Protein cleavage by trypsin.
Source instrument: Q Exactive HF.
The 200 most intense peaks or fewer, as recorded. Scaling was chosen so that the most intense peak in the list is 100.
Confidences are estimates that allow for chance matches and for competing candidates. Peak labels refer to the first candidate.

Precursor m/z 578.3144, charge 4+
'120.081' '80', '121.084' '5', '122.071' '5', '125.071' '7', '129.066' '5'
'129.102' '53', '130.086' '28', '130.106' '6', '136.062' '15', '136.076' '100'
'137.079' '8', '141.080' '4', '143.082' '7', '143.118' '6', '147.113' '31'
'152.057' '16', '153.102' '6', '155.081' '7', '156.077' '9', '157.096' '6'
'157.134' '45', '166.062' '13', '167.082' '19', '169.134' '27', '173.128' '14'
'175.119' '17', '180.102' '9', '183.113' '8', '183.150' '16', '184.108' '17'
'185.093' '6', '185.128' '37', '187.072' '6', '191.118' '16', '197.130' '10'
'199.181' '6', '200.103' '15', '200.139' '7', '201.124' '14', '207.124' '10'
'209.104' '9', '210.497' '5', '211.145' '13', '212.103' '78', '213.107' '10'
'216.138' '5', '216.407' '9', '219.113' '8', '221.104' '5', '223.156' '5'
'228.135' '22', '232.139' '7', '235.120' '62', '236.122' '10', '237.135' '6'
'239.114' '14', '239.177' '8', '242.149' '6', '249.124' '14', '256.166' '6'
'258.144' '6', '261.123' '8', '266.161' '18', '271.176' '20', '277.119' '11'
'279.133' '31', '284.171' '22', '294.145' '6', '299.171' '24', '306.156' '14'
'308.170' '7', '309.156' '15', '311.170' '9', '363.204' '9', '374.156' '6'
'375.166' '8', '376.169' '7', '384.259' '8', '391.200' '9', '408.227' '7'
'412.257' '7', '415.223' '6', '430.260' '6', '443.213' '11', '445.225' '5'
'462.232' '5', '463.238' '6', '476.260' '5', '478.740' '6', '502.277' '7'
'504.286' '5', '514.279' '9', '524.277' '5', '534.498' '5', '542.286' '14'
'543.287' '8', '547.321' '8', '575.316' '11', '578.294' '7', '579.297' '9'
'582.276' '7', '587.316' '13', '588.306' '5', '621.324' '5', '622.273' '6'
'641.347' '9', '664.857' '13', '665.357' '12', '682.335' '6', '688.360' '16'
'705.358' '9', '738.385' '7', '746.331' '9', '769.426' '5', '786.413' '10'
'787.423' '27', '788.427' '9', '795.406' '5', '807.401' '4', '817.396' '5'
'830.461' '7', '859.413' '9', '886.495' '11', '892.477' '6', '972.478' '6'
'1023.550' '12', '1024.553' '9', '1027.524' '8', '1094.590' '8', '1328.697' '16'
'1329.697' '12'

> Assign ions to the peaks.
ion	m/z
y(1) +K	147.11
y(2) +H	284.17
y(5) +TTT	587.32
y(6) +T	688.36
y(7) +V	787.42
y(8) +V	886.50
y(9) +H	1023.55
y(10) +A	1094.59
y(12) +PH	1328.70
y(12)++	664.86
b(2) +IA	185.13
b(3) +A	256.17
b(5) +GV	412.26
b(6) +Y	575.32
b(8) +PN	786.41
y(1)-H2O	129.10
y(1)-NH3	130.09
y(2)-H2O	266.16
y(3)-H2O++	184.11
y(4)-NH3++	235.12
y(7)-H2O	769.43
a(2)	157.13
a(5)	384.26
a(6)	547.32
internal-AAG	200.10
internal-AGV	228.14
internal-AAGV	299.17
internal-PHA	306.16
internal-AHV	308.17
internal-PNP	309.16
internal-NPV	311.17
internal-YPN	375.17
internal-AGVY	391.20
internal-PHAH	443.21
internal-PVPHA	502.28
internal-PHAHV	542.29
internal-PHAHVV	641.35
Imm-Y	136.08
y(1)-H2O iso1	130.11
Imm-Y iso1	137.08
internal-PHAHV iso1	543.29
y(12)++ iso1	665.36
y(7) iso1	788.43
y(9) iso1	1024.55
y(12) iso1	1329.70

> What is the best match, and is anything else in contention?
IAAGVYPNPVPHAHVVTTTTHK (99%)

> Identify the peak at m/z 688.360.
What appears at m/z 688.360 is y(6), namely the last 6 residues (TTTTHK), charge 1+.

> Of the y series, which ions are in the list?
y1, y2, y5, y6, y7, y8, y9, y10 and y12.

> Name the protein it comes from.
Serine hydroxymethyltransferase (glyA, B4EZV5, Proteus mirabilis), residues 208 to 229.